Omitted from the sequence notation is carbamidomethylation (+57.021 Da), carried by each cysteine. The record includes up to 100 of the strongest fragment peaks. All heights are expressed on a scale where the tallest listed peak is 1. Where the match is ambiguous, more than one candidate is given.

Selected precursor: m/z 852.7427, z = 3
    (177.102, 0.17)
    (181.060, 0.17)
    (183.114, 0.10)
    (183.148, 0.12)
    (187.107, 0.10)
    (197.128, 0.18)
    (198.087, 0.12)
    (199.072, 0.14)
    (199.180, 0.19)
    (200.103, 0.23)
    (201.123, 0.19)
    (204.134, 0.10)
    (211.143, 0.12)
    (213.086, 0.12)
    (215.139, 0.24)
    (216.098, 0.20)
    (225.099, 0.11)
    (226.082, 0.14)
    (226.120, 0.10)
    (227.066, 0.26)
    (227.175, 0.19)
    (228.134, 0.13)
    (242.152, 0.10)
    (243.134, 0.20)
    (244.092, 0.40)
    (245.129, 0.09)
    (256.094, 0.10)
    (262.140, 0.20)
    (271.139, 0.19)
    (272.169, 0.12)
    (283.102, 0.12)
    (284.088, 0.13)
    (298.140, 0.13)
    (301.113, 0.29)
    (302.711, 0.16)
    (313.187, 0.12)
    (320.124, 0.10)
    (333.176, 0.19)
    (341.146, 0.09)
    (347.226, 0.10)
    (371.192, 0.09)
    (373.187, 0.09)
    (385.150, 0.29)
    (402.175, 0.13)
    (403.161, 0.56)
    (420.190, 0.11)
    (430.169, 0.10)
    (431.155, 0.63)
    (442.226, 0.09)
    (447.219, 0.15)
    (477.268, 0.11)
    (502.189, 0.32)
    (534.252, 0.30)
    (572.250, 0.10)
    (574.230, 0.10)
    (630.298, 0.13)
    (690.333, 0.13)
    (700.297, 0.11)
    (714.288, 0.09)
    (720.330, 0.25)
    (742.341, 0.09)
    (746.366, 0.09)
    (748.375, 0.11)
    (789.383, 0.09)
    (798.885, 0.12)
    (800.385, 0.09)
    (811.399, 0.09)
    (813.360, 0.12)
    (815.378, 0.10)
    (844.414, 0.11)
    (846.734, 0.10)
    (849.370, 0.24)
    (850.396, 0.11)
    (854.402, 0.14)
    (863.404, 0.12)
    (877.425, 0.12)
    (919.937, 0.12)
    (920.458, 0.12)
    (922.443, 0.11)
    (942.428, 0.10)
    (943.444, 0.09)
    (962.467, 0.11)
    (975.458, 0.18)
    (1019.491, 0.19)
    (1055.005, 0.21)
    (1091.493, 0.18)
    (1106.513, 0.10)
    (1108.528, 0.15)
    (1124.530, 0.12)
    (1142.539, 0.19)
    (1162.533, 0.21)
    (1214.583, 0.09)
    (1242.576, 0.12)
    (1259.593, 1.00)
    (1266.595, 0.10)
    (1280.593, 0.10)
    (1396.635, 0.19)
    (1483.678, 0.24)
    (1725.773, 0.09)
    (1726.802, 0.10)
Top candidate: QN[Deamidated]GFAAQIEISHPAEIEWSNADK
P(correct): 98%
Elemental formula: C112H166N30O39
Error: +5.2 ppm
Cleavages seen: 20 of 22
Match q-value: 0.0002
From protein: Nicotinic receptor-associated protein 4 (nra-4, H2KYE0)
Residues: 546-568
Protein's organism: Caenorhabditis elegans
Neutral mass: 2555.206 Da
Order taken from the database: A6-Q7, D22-K23
Explained peaks: {"262.14": "y2", "333.18": "y3", "447.22": "y4", "534.25": "y5", "720.33": "y6", "849.37": "y7", "962.47": "y8", "1091.49": "y9", "1162.53": "y10", "1259.59": "y11", "630.30": "y11(2+)", "1396.64": "y12", "1483.68": "y13", "742.34": "y13(2+)", "798.89": "y14(2+)", "863.40": "y15(2+)", "919.94": "y16(2+)", "1019.49": "y18(2+)", "1055.01": "y19(2+)", "1214.58": "y22(2+)", "244.09": "b2", "301.11": "b3", "1242.58": "y11-NH3", "854.40": "y15-H2O(2+)", "975.46": "y17-NH3(2+)", "226.08": "b2-H2O", "227.07": "b2-NH3", "283.10": "b3-H2O", "284.09": "b3-NH3", "430.17": "b4-H2O", "431.16": "b4-NH3", "502.19": "b5-NH3", "572.25": "b6-H2O", "700.30": "b7-H2O", "942.43": "b9-H2O", "1142.54": "b11-H2O", "1280.59": "b12-NH3", "216.10": "a2", "846.73": "p-H2O(3+)", "183.11": "IS-H2O internal", "200.10": "AQ internal", "201.12": "IS internal", "215.14": "IE-CO internal", "225.10": "SH internal", "242.15": "QI internal", "243.13": "IE internal", "271.14": "AAQ internal", "298.14": "PAE internal", "313.19": "AQI internal", "320.12": "N[Deamidated]GF internal", "371.19": "QIE internal", "385.15": "EWS-H2O internal", "403.16": "EWS internal", "442.23": "AQIE internal"}

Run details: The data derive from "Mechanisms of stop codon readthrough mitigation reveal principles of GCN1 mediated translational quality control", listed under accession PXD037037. Organisms in this study: Caenorhabditis elegans and Homo sapiens. enzyme=trypsin. Mass spectrometer Q Exactive HF, fragmentation HCD.